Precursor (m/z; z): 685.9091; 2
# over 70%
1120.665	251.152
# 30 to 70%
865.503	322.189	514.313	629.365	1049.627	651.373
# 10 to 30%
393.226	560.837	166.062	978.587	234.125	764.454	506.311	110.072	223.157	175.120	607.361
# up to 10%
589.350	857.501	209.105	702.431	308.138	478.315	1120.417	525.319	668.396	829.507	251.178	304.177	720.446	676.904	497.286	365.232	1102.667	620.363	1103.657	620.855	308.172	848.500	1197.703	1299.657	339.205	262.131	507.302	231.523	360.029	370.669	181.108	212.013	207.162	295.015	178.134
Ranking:
1. IHAAITLHPNKR | 99%
Formula: C61H103N21O15; Monoisotopic mass: 1369.7943 Da; Precursor mass error: +6.8 ppm; Share of listed intensity explained: 88%; Bond coverage: 9 of 11; Source protein: Chondroitin sulfate synthase 3 (CHSY3, Q70JA7); Location: 387-398; Organism: Homo sapiens; Residues the ladder does not order: P9-K11
Interpreted peaks: 175.12 -> y1, 514.31 -> y4, 651.37 -> y5, 764.45 -> y6, 865.50 -> y7, 978.59 -> y8, 1049.63 -> y9, 525.32 -> y9(2+), 1120.67 -> y10, 560.84 -> y10(2+), 629.37 -> y11(2+), 251.15 -> b2, 322.19 -> b3, 393.23 -> b4, 506.31 -> b5, 607.36 -> b6, 720.45 -> b7, 857.50 -> b8, 497.29 -> y4-NH3, 620.36 -> y11-H2O(2+), 620.86 -> y11-NH3(2+), 304.18 -> b3-H2O, 589.35 -> b6-H2O, 702.43 -> b7-H2O, 223.16 -> a2, 365.23 -> a4, 478.32 -> a5, 829.51 -> a8, 676.90 -> precursor-H2O(2+), 181.11 -> HA-CO internal, 209.11 -> HA internal, 110.07 -> imm H

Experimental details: The material is from Homo sapiens. Protease used: trypsin. Fragment ions were generated by HCD.